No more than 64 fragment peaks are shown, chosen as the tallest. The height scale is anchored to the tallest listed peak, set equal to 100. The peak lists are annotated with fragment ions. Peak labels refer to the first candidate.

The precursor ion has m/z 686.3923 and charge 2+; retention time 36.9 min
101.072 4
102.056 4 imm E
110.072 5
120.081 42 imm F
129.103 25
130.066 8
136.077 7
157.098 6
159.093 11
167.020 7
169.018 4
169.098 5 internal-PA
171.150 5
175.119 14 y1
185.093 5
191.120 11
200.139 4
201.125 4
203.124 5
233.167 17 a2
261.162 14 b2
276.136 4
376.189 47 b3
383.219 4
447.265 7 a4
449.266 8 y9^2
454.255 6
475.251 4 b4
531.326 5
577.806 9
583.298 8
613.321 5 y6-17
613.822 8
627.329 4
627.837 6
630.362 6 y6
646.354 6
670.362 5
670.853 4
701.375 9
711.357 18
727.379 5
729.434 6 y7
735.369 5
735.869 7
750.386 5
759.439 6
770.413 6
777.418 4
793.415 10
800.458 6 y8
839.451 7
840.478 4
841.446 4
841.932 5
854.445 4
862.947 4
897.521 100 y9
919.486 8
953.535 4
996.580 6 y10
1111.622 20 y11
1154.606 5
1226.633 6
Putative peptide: FLDVPAVAELAAR - 99%
Elemental formula: C63H102N16O18
Theoretical neutral mass: 1370.7558 Da
Error: +10.4 ppm
Explained intensity: 51%
Bond coverage: 7 of 12
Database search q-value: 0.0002
Protein match: Thiamine biosynthesis protein ThiF (C3Y92_01790, A0A4P6I5N4)

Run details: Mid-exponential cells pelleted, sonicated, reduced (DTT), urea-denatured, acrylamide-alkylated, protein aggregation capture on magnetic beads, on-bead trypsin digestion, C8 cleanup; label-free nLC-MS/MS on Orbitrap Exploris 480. Conditions of this sample: material: cells; genotype: wild type; treatment: electron donor: ethanol; dose: 20 mM; medium: sulfate basal medium with cobalt and vitamin B12; time: mid-exponential phase. Proteolysis was carried out with trypsin. The peptide ions were fragmented by HCD; the mass spectrometer was Orbitrap Exploris 480.